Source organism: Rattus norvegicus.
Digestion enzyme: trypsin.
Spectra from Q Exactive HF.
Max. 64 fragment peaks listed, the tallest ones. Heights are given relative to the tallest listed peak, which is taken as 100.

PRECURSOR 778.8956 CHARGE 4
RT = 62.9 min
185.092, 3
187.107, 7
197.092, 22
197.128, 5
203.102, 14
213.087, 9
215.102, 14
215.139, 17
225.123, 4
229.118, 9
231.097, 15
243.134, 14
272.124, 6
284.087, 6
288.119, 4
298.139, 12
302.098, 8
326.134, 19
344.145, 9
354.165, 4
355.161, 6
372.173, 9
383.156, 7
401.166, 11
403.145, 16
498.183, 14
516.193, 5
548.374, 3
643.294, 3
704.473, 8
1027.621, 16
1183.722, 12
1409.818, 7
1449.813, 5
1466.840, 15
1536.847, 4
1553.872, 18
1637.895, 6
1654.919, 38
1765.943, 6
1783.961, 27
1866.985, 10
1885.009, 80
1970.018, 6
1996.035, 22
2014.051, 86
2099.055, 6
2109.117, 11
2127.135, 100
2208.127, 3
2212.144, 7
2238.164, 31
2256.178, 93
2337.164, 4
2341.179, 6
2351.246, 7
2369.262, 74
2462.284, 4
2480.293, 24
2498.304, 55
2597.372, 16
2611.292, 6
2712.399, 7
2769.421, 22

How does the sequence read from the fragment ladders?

The precursor sits at m/z 778.8956 with charge 4+, so the neutral mass is 3111.553 Da.

y ladder from the C-terminus, baseline water + proton = 19.018:
y? 704.473: +685.455 = residues left unassigned
y? 1027.621: +323.148 = a gap that fits H + W (order open)
y? 1183.722: +156.101 = R
y? 1409.818: +226.096 = a gap that fits E + P (order open)
y? 1466.840: +57.022 = G
y? 1553.872: +87.032 = S
y? 1654.919: +101.047 = T
y? 1783.961: +129.042 = E
y? 1885.009: +101.048 = T
y? 2014.051: +129.042 = E
y? 2127.135: +113.084 = L/I
y? 2256.178: +129.043 = E
y? 2369.262: +113.084 = L/I
y? 2498.304: +129.042 = E
y? 2597.372: +99.068 = V
y? 2712.399: +115.027 = D
y? 2769.421: +57.022 = G
The last y ion falls 343.14 short of MH+, which corresponds to residues left unassigned

The b-ion series, read from the N-terminus, with a start of 1.007 (one proton):
b2 215.102: +214.095 = a gap that fits D + V (order open)
b3 344.145: +129.043 = E
b4 401.166: +57.021 = G
b5 516.193: +115.027 = D

Combined: {214.095}EGDVELELETETSG{226.096}R{323.148}{685.455}. These steps give only the mass of each gap. Mass does not tell L from I, so L stands for either.

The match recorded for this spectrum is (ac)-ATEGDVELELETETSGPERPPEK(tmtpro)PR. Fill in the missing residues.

The gap of 214.095 is (ac)-AT, calculated 214.095.
The gap of 226.096 is PE, calculated 226.095.
The gap of 323.148 is PPE, calculated 323.148.
The gap of 685.455 is K(tmtpro)PR, calculated 685.456.
Calculated mass 3111.553 Da; observed 3111.553 Da.

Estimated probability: 99%
Annotation: a2 187.107, b2-H2O 197.092, internal TE-CO 203.102, internal TE-H2O 213.087, b2 215.102, internal EL-CO 215.139, internal EL-H2O 225.123, internal VE 229.118, internal TE 231.097, internal EL 243.134, internal GDV 272.124, internal EGD-H2O 284.087, internal TEG 288.119, internal EGD 302.098, b3-H2O 326.134, b3 344.145, b4-H2O 383.156, b4 401.166, internal TEGD 403.145, b5-H2O 498.183, b5 516.193, y3 704.473, y6 1027.621, y7 1183.722, y9 1409.818, y10-NH3 1449.813, y10 1466.840, y11-NH3 1536.847, y11 1553.872, y12-NH3 1637.895, y12 1654.919, y13-H2O 1765.943, y13 1783.961, y14-H2O 1866.985, y14 1885.009, y15-H2O 1996.035, y15 2014.051, y16-H2O 2109.117, y16 2127.135, y17-H2O 2238.164, y17 2256.178, y18-H2O 2351.246, y18 2369.262, y19-H2O 2480.293, y19 2498.304, y20 2597.372, y21 2712.399, y22 2769.421